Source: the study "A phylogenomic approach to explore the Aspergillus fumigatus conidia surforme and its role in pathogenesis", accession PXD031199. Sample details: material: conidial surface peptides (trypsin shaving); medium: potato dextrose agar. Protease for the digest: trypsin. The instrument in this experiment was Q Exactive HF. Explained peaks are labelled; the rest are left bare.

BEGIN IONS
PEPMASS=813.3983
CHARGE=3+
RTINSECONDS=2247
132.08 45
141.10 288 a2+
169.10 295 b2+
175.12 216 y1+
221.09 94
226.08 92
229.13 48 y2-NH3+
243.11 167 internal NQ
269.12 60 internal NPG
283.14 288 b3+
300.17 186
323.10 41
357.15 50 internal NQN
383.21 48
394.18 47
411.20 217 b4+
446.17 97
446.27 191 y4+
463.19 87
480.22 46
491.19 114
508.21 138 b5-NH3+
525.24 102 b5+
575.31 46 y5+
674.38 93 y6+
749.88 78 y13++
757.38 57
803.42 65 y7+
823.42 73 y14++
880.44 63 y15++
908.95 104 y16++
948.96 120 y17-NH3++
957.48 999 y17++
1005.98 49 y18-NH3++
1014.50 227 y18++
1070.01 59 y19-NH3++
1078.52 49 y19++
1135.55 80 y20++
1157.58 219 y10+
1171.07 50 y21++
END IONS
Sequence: PANQNPGNFANRPQEEVESIAR [almost certain]
PTMs: none
Monoisotopic mass: 2437.1734 Da
Mass error: -0.2 ppm
Matched intensity: 82%
Backbone bonds with an ion: 15 of 21
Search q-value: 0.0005
Protein: Conidiation-specific protein (Con-10), putative (AFUA_6G03210, Q4WD20)
Residues: 2-23
Observed mass: 2437.173 Da